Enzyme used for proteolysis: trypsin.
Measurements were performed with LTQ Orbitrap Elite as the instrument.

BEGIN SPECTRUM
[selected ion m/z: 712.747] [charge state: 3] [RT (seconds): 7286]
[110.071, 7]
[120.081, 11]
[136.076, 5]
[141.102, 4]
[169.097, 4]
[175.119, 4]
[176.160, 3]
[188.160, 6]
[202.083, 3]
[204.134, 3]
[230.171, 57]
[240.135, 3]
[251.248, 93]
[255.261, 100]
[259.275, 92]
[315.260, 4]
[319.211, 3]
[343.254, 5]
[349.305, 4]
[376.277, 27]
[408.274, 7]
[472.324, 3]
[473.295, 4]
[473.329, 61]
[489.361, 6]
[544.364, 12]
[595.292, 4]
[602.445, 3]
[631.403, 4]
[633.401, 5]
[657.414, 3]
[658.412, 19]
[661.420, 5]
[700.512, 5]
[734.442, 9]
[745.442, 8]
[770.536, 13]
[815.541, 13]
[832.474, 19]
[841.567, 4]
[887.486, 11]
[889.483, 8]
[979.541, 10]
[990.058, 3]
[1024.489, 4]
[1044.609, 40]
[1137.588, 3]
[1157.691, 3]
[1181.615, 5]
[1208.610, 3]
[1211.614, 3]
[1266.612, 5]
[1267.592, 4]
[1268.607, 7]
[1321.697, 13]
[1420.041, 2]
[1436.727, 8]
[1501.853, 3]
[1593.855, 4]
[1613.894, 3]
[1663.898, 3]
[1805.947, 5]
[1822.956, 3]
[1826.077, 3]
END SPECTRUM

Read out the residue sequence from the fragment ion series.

For the precursor at m/z 712.747 in charge state 3+, the neutral mass is 2135.219 Da.

The y ladder begins at 19.018 (water plus a proton) and is read from the C-terminus:
y1 376.277: +357.259 = K(+229.16)
y2 473.329: +97.052 = P
y3 544.364: +71.035 = A
y4 658.412: +114.048 = N
y5 745.442: +87.030 = S
y6 832.474: +87.032 = S
y7 979.541: +147.067 = F
y? 1321.697: +342.156 = an unassigned stretch
y? 1436.727: +115.030 = maybe D
Whole peptide (MH+) minus the last y ion: 699.50 = a gap that may be K(+229.16) + L/I, after taking off the terminal +229.16 (this step gives no order)

b ions in order from the N-terminus, measured from a proton (1.007):
b1 343.254: +342.247 = L/I with the terminal +229.16
b2 700.512: +357.258 = K(+229.16)
b3 815.541: +115.029 = maybe D
b? 1044.609: +229.068 = a gap that may be D + N (this step gives no order)
b? 1157.691: +113.082 = L/I
b? 1663.898: +506.207 = an unassigned stretch
How far from the last b ion to MH+ minus water? 454.32 = a gap that may be K(+229.16) + P (this step gives no order)

Combined: [TMT6plex]-LK[TMT6plex]<115.029><229.068>LFSSNAPK[TMT6plex]. These steps give only the mass of each gap. Mass does not tell L from I, so L stands for either.

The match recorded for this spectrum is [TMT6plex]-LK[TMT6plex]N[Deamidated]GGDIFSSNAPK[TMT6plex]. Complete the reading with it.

Gap 115.029 -> N[Deamidated] (115.027)
Gap 229.068 -> GGD (229.070)
The peptide's calculated mass is 2135.220 Da.

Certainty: 0.99
Matched peaks: 120.081 = F immonium; 230.171 = intact tag; 315.260 = a1; 343.254 = b1; 376.277 = y1; 408.274 = b3(2+); 473.329 = y2; 544.364 = y3; 658.412 = y4; 700.512 = b2; 745.442 = y5; 815.541 = b3; 832.474 = y6; 979.541 = y7; 1044.609 = b6; 1157.691 = b7; 1321.697 = y11; 1436.727 = y12; 1663.898 = b12